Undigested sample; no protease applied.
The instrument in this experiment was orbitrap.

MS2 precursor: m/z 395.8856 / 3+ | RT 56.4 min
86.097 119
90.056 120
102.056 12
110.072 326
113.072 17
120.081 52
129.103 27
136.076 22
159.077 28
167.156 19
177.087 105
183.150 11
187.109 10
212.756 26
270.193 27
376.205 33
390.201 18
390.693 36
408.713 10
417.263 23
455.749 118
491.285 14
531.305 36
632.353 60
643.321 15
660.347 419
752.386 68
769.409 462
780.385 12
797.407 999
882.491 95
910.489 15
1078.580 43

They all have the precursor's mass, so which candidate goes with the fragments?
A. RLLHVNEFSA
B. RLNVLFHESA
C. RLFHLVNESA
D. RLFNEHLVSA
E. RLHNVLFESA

D fits best. Matched ions (b and y): 3 for A, 3 for B, 4 for C, 9 for D and 3 for E.

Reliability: very high, 99%
Identified fragments: Imm-L/I 86.097; y1 90.056; Imm-E 102.056; Imm-H 110.072; Imm-F 120.081; y2-H2O 159.077; y2 177.087; internal VS 187.109; b2 270.193; b6-NH3^2 390.693; b3 417.263; b7^2 455.749; b4 531.305; a5 632.353; b5-NH3 643.321; b5 660.347; a6 769.409; b6-NH3 780.385; b6 797.407; a7 882.491; b7 910.489; b9-H2O 1078.580